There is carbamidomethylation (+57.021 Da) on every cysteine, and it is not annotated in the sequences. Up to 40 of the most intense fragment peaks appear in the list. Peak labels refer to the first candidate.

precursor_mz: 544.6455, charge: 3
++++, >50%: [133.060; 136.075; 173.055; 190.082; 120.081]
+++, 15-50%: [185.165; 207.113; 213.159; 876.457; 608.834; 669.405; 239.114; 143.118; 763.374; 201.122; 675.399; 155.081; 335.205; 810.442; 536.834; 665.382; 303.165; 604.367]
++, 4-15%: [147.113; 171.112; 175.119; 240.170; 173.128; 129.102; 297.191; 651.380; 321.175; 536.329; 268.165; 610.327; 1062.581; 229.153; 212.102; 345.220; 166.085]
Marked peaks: y1 +N (133.060); y2 +G (190.082); y3 +L (303.165); b2 +TH (239.114); b10 (1062.581); b12 2+ +PG (608.834); b13 2+ +I (665.382); y2-NH3 (173.055); y7-NH3 (610.327); internal GPG (212.102); internal LGP (268.165)
Proposed peptide: THKPLSVELGPGILGN - 80%
Precursor neutral mass: 1630.915 Da

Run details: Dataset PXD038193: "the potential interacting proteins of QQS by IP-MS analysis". The sample was prepared from Arabidopsis thaliana. Digestion: trypsin. These are HCD spectra acquired on LTQ.